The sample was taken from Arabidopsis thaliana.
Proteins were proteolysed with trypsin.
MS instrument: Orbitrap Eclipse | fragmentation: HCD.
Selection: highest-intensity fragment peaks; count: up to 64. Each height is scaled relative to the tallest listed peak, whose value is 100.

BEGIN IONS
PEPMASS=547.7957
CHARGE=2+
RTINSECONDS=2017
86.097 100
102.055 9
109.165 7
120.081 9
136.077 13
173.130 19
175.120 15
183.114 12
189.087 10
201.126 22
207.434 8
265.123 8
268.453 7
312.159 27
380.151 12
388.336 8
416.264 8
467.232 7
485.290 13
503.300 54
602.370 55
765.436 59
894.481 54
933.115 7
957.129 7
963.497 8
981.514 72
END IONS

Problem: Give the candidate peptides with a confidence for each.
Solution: ISEYVSQLR [0.99]

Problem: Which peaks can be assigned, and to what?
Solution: 175.120 y1+, 416.264 y3+, 503.300 y4+, 602.370 y5+, 765.436 y6+, 894.481 y7+, 981.514 y8+, 201.126 b2+, 485.290 y4-H2O+, 963.497 y8-H2O+, 183.114 b2-H2O+, 312.159 b3-H2O+, 173.130 a2+, 380.151 internal SEY, 86.097 immonium L/I, 102.055 immonium E, 136.077 immonium Y

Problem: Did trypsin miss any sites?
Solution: Zero missed sites.

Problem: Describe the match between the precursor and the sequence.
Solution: The error is +0.1 ppm, given a calculated m/z of 547.7957.